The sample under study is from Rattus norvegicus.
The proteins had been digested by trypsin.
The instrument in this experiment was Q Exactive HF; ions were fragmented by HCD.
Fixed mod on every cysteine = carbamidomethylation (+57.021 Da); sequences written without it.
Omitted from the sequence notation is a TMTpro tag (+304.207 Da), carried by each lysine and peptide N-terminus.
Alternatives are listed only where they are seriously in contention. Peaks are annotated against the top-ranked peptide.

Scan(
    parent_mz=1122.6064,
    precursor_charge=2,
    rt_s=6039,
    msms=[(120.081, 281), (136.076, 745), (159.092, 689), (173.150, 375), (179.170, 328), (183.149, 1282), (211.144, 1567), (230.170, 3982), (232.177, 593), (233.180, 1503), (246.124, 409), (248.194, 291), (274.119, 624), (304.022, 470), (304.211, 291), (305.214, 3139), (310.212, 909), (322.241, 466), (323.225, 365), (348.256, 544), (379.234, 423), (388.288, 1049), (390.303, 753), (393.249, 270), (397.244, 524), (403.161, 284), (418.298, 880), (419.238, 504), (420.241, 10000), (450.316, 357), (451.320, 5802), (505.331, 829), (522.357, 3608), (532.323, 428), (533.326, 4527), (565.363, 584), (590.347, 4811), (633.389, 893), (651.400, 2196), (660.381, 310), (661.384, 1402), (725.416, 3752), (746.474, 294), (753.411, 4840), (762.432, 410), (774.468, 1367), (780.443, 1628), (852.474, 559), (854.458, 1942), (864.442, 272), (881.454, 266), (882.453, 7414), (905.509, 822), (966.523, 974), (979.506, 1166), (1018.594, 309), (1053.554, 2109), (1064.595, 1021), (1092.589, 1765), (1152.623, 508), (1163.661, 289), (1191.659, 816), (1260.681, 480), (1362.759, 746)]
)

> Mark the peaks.
451.320 y1+; 522.357 y2+; 651.400 y3+; 780.443 y4+; 966.523 y5+; 1053.554 y6+; 1152.623 y7+; 1362.759 y9+; 420.241 b1+; 533.326 b2+; 590.347 b3+; 753.411 b4+; 882.453 b5+; 979.506 b6+; 1092.589 b7+; 1191.659 b8+; 633.389 y3-H2O+; 762.432 y4-H2O+; 864.442 b5-H2O+; 1260.681 b9-H2O+; 505.331 a2+; 725.416 a4+; 854.458 a5+; 1064.595 a7+; 1163.661 a8+; 183.149 internal PL-CO; 211.144 internal PL; 246.124 internal SW-CO; 274.119 internal SW; 310.212 internal PLV; 397.244 internal PLVS; 403.161 internal SWE; 136.076 imm. Y; 159.092 imm. W; 305.214 intact tag

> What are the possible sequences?
DLGYEPLVSWEEAK, probability 0.99
Apparently also in the isolation window: IDQLMIEMDGTENK [z=2] - 565.363 y2+; 661.384 b3+; 774.468 b4+; 852.474 y5+; 905.509 b5+; 1018.594 b6+